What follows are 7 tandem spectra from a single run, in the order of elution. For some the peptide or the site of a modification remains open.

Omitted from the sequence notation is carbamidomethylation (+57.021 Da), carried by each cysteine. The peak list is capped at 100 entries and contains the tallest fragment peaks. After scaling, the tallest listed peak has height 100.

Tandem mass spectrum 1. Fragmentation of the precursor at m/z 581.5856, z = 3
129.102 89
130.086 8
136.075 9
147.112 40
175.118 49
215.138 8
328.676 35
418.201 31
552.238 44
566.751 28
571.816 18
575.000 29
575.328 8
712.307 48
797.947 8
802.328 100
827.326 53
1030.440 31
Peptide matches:
* TGGRADEDLDMYNER isolated at M+1 - 0.90
Intensity explained: 50% | Taxon: Pseudomonas putida
Peaks accounted for:
* 136.075 = immonium Y
* 175.118 = y1
* 418.201 = y3
* 712.307 = y5
* 802.328 = b8
* 827.326 = y6
* 1030.440 = b10

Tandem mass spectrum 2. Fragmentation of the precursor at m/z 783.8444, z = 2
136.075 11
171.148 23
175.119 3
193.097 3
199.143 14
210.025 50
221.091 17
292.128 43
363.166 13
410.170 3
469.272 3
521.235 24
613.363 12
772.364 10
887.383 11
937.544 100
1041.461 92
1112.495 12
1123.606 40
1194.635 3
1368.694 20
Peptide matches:
* GYAYAPGN(deam)GDVYYR - 0.98
Precursor error: -2.8 ppm | Intensity explained: 45% | Taxon: Pseudomonas putida
Peaks accounted for:
* 136.075 = immonium Y
* 175.119 = y1
* 193.097 = a2
* 221.091 = b2
* 292.128 = b3
* 521.235 = y9^2+
* 772.364 = y6
* 887.383 = y7
* 1041.461 = y9
* 1112.495 = y10

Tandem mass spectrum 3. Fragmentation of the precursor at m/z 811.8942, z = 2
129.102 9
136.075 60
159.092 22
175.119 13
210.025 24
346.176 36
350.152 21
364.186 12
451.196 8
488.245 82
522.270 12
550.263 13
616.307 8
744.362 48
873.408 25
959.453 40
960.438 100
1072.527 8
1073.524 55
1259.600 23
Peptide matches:
* VTYWLSQ(deam)GAQPSER - 0.99
Precursor error: +0.1 ppm | Intensity explained: 87% | Taxon: Pseudomonas putida
Peaks accounted for:
* 136.075 = immonium Y
* 159.092 = immonium W
* 175.119 = y1
* 346.176 = b3-H2O
* 350.152 = internal YW
* 364.186 = b3
* 451.196 = internal TYW
* 488.245 = y4
* 522.270 = a4
* 550.263 = b4
* 616.307 = y5
* 744.362 = y7
* 873.408 = y8
* 960.438 = y9
* 1073.524 = y10
* 1259.600 = y11

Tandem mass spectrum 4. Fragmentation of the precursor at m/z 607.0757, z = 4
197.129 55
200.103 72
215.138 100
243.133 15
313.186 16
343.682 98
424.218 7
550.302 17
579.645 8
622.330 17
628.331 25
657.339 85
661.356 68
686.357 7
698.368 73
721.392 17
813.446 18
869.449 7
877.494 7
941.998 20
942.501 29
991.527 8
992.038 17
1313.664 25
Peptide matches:
* ELAQVEQALKPLDQEADRLEK isolated at M+2 - 0.90
Intensity explained: 63% | Taxon: Pseudomonas putida
Peaks accounted for:
* 200.103 = internal AQ
* 215.138 = a2
* 243.133 = b2
* 313.186 = internal LAQ
* 424.218 = b4-H2O
* 628.331 = y16^3+
* 657.339 = y11^2+
* 661.356 = y17^3+
* 721.392 = y12^2+
* 813.446 = y14^2+
* 869.449 = b8
* 941.998 = y16^2+
* 942.501 = y16^2+ M+1
* 991.527 = y17^2+
* 1313.664 = y11

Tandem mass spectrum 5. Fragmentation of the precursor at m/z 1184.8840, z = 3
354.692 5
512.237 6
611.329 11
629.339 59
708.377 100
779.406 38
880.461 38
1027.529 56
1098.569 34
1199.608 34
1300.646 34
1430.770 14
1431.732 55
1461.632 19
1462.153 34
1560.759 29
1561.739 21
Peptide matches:
* KNSLWPYNFGLSCCYVEMTTAFTAPHDIAR isolated at M+3 - 0.50
* KNSLWPYN(deam)FGLSCCYVEMTTAFTAPHDIAR isolated at M+2 - 0.40
A deamidated peptide is hard to tell from a heavier isotope of the unmodified one.
Taxon: Pseudomonas putida
Peaks accounted for (first sequence):
* 354.692 = y6^2+
* 611.329 = y5
* 629.339 = b5
* 708.377 = y6
* 779.406 = y7
* 880.461 = y8
* 1027.529 = y9
* 1098.569 = y10
* 1199.608 = y11
* 1300.646 = y12
* 1431.732 = y13
* 1461.632 = b25-NH3^2+
* 1560.759 = y14

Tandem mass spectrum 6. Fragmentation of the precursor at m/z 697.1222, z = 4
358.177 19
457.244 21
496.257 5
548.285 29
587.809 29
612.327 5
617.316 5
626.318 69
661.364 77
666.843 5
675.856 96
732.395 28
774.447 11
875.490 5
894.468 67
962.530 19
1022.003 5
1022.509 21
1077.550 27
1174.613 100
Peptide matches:
* KLAEEHSVPPYVIFPDSTLLEMLR isolated at M+1 - 0.99
Intensity explained: 95% | Taxon: Pseudomonas putida
Peaks accounted for:
* 358.177 = internal PPY
* 457.244 = internal VPPY
* 496.257 = b9^2+
* 548.285 = y4
* 587.809 = y10^2+
* 617.316 = b11-H2O^2+
* 626.318 = b11^2+
* 661.364 = y5
* 666.843 = b12-H2O^2+
* 675.856 = b12^2+
* 732.395 = b13^2+
* 774.447 = y6
* 875.490 = y7
* 894.468 = b8
* 962.530 = y8
* 1077.550 = y9
* 1174.613 = y10

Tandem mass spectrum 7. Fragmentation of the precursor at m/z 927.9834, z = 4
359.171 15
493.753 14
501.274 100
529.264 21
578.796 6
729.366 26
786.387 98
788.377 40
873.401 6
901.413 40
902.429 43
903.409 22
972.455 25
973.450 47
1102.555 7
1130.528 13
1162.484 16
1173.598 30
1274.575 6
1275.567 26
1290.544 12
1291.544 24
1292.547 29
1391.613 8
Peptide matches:
* M(ox)AALEGGVGALAVASGMAAITYAIQTVAEAGDNIVSVAK isolated at M+2 - 0.50
* MAALEGGVGALAVASGM(ox)AAITYAIQTVAEAGDNIVSVAK isolated at M+2 - 0.05
The doubt is over which residue is modified.
Peaks accounted for (first sequence):
* 578.796 = y12-NH3^2+
* 873.401 = b10
* 1102.555 = y11
* 1173.598 = y12

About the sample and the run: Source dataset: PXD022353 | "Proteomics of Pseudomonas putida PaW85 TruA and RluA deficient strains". The sample derives from Pseudomonas putida KT2440. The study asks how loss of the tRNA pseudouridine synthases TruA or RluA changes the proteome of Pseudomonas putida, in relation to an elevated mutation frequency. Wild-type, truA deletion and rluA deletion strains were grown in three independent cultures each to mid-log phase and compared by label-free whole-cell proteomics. Experimental condition: strain: PaW85 (KT2440 isogenic); material: whole cells; genotype: truA deletion; medium: M9 glucose + casamino acids; time: mid-log phase. Protein cleavage by trypsin. The data come from LTQ Orbitrap XL.